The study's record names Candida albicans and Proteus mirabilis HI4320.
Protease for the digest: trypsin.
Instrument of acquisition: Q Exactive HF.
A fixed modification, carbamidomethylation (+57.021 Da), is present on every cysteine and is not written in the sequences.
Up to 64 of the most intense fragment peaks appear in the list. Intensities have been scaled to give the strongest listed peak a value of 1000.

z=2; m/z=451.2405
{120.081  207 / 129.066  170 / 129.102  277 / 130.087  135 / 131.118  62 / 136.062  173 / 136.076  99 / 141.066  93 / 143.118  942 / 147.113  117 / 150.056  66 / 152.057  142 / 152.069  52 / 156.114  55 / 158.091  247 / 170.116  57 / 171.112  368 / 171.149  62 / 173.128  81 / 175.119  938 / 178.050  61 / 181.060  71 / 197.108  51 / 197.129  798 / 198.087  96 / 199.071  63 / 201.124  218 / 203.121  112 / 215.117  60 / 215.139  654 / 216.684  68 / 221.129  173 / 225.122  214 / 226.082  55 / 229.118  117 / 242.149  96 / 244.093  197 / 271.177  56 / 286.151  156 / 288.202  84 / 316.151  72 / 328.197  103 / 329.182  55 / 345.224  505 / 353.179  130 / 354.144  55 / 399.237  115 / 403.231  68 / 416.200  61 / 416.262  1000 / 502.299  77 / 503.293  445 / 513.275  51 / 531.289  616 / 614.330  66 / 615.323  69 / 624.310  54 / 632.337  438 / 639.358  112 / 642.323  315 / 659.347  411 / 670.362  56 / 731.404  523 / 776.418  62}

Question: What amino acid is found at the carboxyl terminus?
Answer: Arginine (R)

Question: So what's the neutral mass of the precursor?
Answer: 900.466 Da, where the mass equals 2 times (m/z − 1.00728).

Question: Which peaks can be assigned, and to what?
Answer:
y1 +R	175.119
y2 +I	288.202
y3 +G	345.224
y4 +A	416.262
y5 +D	531.289
y6 +Q	659.347
y1-NH3	158.091
y2-NH3	271.177
y3-NH3	328.197
y4-NH3	399.237
y5-H2O	513.275
y6-NH3	642.323
b2-H2O	225.122
b3-H2O	353.179
a2	215.139
int AG	129.066
int GI-CO	143.118
int GI	171.112
int LQ	242.149
int QD	244.093

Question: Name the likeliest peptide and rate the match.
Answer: ELQDAGIR
Match confidence: 0.99
Alternatives: -

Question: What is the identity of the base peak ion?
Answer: The signal at m/z 416.262 corresponds to y4, namely the last 4 residues (AGIR), charge 1+.

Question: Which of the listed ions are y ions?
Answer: y1, y2, y3, y4, y5 and y6.